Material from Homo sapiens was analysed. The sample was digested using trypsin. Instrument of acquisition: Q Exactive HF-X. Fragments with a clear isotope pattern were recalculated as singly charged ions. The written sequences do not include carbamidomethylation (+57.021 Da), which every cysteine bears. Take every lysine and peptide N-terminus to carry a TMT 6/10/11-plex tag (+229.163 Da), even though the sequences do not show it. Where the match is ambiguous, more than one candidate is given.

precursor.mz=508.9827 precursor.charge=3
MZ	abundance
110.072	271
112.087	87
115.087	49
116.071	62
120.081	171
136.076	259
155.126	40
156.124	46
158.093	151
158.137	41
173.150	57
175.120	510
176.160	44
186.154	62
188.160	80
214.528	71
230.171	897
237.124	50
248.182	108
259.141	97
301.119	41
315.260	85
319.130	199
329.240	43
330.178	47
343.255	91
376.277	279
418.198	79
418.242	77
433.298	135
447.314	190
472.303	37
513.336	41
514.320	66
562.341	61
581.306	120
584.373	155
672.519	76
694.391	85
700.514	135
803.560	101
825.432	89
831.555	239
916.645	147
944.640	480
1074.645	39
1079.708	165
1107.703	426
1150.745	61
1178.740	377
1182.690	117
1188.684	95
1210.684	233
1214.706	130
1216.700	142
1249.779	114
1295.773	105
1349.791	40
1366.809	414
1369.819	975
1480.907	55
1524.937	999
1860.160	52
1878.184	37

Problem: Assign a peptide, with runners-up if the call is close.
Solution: {"LKMLYAATR": "99%"}

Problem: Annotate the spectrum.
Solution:
175.120: y1
418.242: y4
581.306: y5
694.391: y6
825.432: y7
1182.690: y8
343.255: b1
700.514: b2
831.555: b3
944.640: b4
1107.703: b5
1178.740: b6
1249.779: b7
158.093: y1-NH3
259.141: y2-NH3
330.178: y3-NH3
315.260: a1
672.519: a2
803.560: a3
916.645: a4
1079.708: a5
1150.745: a6
1524.937: parent
112.087: imm. R-NH3
136.076: imm. Y
230.171: intact tag

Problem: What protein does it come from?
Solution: Twinfilin-2 (TWF2, Q6IBS0), residues 97 to 105.

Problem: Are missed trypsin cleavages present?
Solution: 1, on the C-terminal side of K2.

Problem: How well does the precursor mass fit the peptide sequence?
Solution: The computed m/z is 508.9827; the error is therefore -0.1 ppm.